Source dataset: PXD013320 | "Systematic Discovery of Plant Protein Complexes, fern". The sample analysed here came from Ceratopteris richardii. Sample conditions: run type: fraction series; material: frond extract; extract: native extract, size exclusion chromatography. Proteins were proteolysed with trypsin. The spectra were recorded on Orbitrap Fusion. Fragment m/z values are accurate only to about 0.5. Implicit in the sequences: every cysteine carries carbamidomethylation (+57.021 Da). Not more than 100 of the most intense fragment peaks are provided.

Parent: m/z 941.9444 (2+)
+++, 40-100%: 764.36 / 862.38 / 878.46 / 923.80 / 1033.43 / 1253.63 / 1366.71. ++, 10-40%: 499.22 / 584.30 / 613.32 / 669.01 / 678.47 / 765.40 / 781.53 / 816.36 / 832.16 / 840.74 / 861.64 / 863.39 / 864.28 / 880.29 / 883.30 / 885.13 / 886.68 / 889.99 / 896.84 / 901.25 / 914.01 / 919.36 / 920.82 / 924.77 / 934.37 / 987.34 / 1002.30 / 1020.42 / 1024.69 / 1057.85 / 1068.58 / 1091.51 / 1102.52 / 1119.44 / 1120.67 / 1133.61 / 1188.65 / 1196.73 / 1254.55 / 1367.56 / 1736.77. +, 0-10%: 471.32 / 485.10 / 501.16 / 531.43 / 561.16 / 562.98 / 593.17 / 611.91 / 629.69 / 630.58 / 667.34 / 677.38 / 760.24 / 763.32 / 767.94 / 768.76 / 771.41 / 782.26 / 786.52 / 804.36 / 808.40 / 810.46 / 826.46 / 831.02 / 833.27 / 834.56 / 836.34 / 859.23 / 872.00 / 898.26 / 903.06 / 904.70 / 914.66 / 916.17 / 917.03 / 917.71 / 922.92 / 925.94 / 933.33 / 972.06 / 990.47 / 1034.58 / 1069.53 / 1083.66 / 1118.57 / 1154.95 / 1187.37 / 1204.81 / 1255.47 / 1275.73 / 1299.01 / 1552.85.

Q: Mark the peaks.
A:
ion	m/z
b4-H2O	499.22
b5-NH3	613.32
y6	677.38
y7	764.36
y7+i	765.40
y9	934.37
b9-H2O	1002.30
b9	1020.42
y10	1033.43
y10+i	1034.58
b10-NH3	1102.52
b10	1119.44
b11-H2O	1188.65
y11	1196.73
y12	1253.63
y12+i	1254.55
y13	1366.71
y13+i	1367.56
y14	1552.85
b16	1736.77

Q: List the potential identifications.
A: ESNWIGYVAVSNDEATK
Reliability: 99%

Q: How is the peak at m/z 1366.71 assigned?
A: m/z 1366.71 is y13: the last 13 residues (IGYVAVSNDEATK), charge 1+.